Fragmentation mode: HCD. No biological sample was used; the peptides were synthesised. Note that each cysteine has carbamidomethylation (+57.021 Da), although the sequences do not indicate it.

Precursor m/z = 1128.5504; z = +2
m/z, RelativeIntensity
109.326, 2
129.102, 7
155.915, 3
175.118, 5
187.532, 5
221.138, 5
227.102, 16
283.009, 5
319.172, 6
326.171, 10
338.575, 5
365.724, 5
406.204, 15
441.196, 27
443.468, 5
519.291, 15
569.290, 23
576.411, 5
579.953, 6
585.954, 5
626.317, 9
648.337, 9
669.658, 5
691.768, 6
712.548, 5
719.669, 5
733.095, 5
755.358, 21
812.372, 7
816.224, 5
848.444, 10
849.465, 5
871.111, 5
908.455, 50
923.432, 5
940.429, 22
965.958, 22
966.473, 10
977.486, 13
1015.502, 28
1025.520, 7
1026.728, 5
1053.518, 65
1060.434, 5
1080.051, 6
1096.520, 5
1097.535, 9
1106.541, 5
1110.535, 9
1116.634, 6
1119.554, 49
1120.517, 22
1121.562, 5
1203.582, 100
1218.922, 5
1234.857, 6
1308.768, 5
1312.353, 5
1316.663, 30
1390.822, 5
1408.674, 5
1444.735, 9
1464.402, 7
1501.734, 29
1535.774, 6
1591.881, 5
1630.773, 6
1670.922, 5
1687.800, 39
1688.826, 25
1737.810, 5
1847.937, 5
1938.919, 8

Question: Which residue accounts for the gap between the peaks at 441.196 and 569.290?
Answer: The gap amounts to 128.094; the matching residue is lysine (K) at residue mass 128.095.

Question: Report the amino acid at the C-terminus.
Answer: Arginine (R).

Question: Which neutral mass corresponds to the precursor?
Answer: 2255.086 Da, obtained as 2 × (m/z − 1.00728).

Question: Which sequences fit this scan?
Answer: PEVDKGEGQLPEESLELSGSR
Reliability: secure

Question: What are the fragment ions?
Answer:
y1: 175.118
y3: 319.172
y4: 406.204
y5: 519.291
y6: 648.337
y8: 848.444
y9: 977.486
y10: 1106.541
y11: 1203.582
y12: 1316.663
y13: 1444.735
y14: 1501.734
y15: 1630.773
y16: 1687.800
y17^2+: 908.455
y18^2+: 965.958
y19^2+: 1015.502
b2: 227.102
b3: 326.171
b4: 441.196
b5: 569.290
b6: 626.317
b7: 755.358
b8: 812.372
b9: 940.429
b10: 1053.518
b13: 1408.674
b16: 1737.810
a10: 1025.520
precursor-H2O^2+: 1119.554